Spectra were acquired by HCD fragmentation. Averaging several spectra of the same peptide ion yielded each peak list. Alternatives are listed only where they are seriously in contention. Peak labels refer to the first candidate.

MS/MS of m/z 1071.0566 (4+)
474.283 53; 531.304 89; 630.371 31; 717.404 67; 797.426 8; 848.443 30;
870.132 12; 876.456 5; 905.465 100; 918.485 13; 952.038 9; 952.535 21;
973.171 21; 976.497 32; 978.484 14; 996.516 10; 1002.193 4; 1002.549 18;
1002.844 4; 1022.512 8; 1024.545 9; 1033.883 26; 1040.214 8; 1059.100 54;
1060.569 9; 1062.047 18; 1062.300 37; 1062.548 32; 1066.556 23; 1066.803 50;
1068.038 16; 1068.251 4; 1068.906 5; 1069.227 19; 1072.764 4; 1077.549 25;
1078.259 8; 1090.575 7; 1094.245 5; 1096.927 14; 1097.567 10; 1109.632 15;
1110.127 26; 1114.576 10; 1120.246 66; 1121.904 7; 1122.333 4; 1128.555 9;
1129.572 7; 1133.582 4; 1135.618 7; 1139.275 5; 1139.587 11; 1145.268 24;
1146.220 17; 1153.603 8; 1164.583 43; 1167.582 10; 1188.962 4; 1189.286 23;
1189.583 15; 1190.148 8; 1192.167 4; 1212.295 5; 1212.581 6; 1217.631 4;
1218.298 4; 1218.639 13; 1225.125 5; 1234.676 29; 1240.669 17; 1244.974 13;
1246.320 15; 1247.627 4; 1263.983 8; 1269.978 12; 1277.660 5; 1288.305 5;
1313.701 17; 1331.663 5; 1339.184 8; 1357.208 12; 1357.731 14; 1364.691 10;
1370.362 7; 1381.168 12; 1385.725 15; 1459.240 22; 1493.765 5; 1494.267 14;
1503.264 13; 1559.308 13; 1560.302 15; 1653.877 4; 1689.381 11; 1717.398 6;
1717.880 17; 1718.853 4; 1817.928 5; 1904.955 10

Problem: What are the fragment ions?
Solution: y3+ (474.283); y4+ (531.304); y5+ (630.371); y6+ (717.404); b7+ (797.426); y7+ (848.443); y8+ (905.465); b18++ (952.038); b18++ M+1 (952.535); b27+++ (973.171); y9+ (976.497); b28+++ (1002.193); b19++ (1002.549); b10+ (1022.512); b20++ (1059.100); precursor-H2O++++ (1066.556); precursor-NH3++++ (1066.803); b30+++ (1068.906); y10+ (1077.549); b21++ (1109.632); b21++ M+1 (1110.127); b11+ (1135.618); y21++ (1139.587); b33+++ (1145.268); y11+ (1164.583); b34+++ (1188.962); b12-NH3+ (1217.631); b12+ (1234.676); b37+++ (1269.978); y12+ (1277.660); b24++ (1313.701); b25++ (1357.208); y38+++ (1357.731); y13+ (1364.691); b26++ (1385.725); b27++ (1459.240); y14-H2O+ (1493.765); b28-NH3++ (1494.267); b29++ (1559.308); b33++ (1717.398); b33++ M+1 (1717.880); b35-NH3++ (1817.928)

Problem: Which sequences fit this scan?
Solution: Q[-17.0265]VTLRESGPALVKPTQTLTLTC[+57.0215]TFSGFSLSTAGMSVGWIR (0.99)

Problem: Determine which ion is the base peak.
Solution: The ion y8+ accounts for m/z 905.465: the last 8 residues (GMSVGWIR), charge 1+.

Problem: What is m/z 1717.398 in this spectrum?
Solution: mz=1717.398; ion=b33++; description=the first 33 residues (QVTLRESGPALVKPTQTLTLTCTFSGFSLSTAG), charge 2+

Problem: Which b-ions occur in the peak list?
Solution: b7, b10, b11, b12, b18, b19, b20, b21, b24, b25, b26, b27, b28, b29, b30, b33, b34 and b37.

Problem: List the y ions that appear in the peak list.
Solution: y3, y4, y5, y6, y7, y8, y9, y10, y11, y12, y13, y21 and y38.